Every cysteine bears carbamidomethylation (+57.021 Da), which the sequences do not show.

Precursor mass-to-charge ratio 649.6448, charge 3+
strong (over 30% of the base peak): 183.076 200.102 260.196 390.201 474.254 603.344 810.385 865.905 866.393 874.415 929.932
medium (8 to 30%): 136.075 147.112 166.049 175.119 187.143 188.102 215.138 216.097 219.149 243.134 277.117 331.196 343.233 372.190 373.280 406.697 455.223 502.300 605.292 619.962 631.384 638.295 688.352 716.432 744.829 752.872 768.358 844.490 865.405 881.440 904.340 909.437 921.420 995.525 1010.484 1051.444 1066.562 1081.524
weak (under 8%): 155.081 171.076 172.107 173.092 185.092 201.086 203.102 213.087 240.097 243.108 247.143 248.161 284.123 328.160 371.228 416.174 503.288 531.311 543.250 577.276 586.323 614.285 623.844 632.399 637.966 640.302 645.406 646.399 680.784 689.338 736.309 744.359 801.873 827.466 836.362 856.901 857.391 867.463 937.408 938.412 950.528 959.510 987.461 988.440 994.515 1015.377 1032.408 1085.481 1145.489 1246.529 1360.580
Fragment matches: 147.11 [y1 +K] | 260.20 [y2 +L] | 502.30 [y4 +NQ] | 603.34 [y5 +T] | 716.43 [y6 +L] | 844.49 [y7 +Q] | 959.51 [y8 +D] | 688.35 [y11^2+ +ERM] | 752.87 [y12^2+ +E] | 810.39 [y13^2+ +D] | 874.42 [y14^2+ +Q] | 200.10 [b2 +AQ] | 328.16 [b3 +Q] | 371.23 [y3-NH3] | 586.32 [y5-NH3] | 827.47 [y7-NH3] | 744.36 [y12-NH3^2+] | 801.87 [y13-NH3^2+] | 865.41 [y14-H2O^2+] | 865.91 [y14-NH3^2+] | 929.93 [y15-NH3^2+] | 183.08 [b2-NH3] | 172.11 [a2] | 187.14 [LT-CO internal] | 188.10 [TN-CO internal] | 215.14 [LT internal] | 216.10 [TN internal] | 243.11 [NQ internal]
Suggested sequence: AQQDEERMDQLTNQLK
Match confidence: secure
Modifications: none; Formula: C78H131N25O31S; Calculated monoisotopic mass: 1945.9164 Da; Share of listed intensity explained: 48%; Observed mass: 1945.913 Da; Residues the ladder does not order: A1-Q2, E6-M8, N13-Q14
Probably mixed in: VFNTWM(+15.99)GDPSK, charge 2, m/z 649.30; its peaks: 247.14 [b2] | 331.20 [y3] | 836.36 [y7] | 937.41 [y8] | 1051.44 [y9]

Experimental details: Sample source (organism): Nasonia vitripennis. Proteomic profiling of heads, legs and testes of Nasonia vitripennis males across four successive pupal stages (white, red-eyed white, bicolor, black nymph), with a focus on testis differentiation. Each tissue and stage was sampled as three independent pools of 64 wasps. The protein sample was treated with trypsin for digestion. Analysis was carried out on Q Exactive HF.